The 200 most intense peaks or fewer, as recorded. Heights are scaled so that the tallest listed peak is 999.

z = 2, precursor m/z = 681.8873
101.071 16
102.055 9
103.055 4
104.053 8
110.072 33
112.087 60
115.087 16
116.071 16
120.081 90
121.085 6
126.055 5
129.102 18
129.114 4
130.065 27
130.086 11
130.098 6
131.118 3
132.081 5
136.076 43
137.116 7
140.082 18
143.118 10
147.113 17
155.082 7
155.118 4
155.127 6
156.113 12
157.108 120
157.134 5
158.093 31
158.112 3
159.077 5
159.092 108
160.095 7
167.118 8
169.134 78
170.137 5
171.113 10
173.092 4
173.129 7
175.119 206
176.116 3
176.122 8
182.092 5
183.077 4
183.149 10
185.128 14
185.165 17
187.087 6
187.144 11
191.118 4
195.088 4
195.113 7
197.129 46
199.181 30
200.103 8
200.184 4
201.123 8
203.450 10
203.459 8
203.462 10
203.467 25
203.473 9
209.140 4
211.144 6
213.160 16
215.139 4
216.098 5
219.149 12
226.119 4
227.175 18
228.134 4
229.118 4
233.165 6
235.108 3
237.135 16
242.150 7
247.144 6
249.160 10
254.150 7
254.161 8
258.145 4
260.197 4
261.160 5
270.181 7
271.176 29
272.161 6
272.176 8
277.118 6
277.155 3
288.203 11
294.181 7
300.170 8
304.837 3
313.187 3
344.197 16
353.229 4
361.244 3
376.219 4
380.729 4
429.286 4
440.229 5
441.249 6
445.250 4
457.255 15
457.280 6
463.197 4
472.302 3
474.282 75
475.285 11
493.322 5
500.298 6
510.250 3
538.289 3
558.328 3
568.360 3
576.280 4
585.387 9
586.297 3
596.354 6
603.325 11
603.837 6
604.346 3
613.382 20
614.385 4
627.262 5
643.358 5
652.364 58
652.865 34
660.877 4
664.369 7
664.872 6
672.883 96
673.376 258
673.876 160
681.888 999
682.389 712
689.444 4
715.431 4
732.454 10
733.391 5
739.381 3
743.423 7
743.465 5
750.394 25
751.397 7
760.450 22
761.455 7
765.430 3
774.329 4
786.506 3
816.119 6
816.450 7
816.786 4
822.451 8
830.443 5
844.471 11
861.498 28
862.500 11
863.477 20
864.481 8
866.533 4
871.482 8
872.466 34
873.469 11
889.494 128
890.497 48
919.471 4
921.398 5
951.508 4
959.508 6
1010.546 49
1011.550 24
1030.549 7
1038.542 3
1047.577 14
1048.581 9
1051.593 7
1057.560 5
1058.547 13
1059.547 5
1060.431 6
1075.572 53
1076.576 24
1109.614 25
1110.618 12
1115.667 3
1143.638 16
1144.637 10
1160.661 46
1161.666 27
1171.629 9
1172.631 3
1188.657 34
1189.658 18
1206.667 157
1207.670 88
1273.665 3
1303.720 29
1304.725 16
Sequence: RPVFIFEWLR
Certainty: very strong
Formula: C68H99N17O13 | Precursor mass error: -0.6 ppm | Protein match: HEAT repeat-containing protein 5B (HEATR5B, Q9P2D3) | Residues: 22-31 | Species: Homo sapiens | Neutral mass: 1361.760 Da | Stretches of unproven order: none
Assigned peaks: immonium E 102.055, immonium R-NH3 112.087, immonium F 120.081, immonium F M+1 121.085, a1 129.114, y1-H2O 157.108, y1-NH3 158.093, y1-H2O M+1 158.112, immonium W 159.092, immonium W M+1 160.095, internal PV-CO 169.134, internal PV-CO M+1 170.137, y1 175.119, y1 M+1 176.122, internal PV 197.129, internal VF-CO 219.149, internal FI-CO 233.165, b2-NH3 237.135, internal VF 247.144, b2 254.161, internal FI 261.160, y2-NH3 271.176, internal WL-CO 272.176, internal FE 277.118, y2 288.203, internal WL 300.170, internal PVF 344.197, b3 353.229, b6++ 380.729, b7++ 445.250, y3-NH3 457.255, internal PVFI 457.280, internal FEW 463.197, a4 472.302, y3 474.282, y3 M+1 475.285, b4 500.298, b8++ 538.289, internal IFEW 576.280, a5 585.387, y4-NH3 586.297, b5-NH3 596.354, y4 603.325, y9++ 603.837, internal PVFIF 604.346, b5 613.382, b5 M+1 614.385, precursor-H2O++ 672.883, precursor-NH3++ 673.376, precursor-NH3++ M+1 673.876, precursor++ 681.888, precursor++ M+1 682.389, a6 732.454, internal PVFIFE 733.391, b6-NH3 743.423, y5 750.394, y5 M+1 751.397, b6 760.450, b6 M+1 761.455, a7 861.498, a7 M+1 862.500, y6 863.477, y6 M+1 864.481, b7-H2O 871.482, b7-NH3 872.466, b7-NH3 M+1 873.469, b7 889.494, b7 M+1 890.497, y7 1010.546, y7 M+1 1011.550, a8 1047.577, a8 M+1 1048.581, b8-H2O 1057.560, b8-NH3 1058.547, b8-NH3 M+1 1059.547, b8 1075.572, b8 M+1 1076.576, y8 1109.614, y8 M+1 1110.618, a9 1160.661, a9 M+1 1161.666, b9-NH3 1171.629, b9-NH3 M+1 1172.631, b9 1188.657, b9 M+1 1189.658, y9 1206.667, y9 M+1 1207.670

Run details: The sample analysed here came from Homo sapiens. Recorded for this sample: strain: HEK293; material: cells; method: SILAC labelling; fraction: 14. Digestion protease: trypsin. Precursors were fragmented using HCD.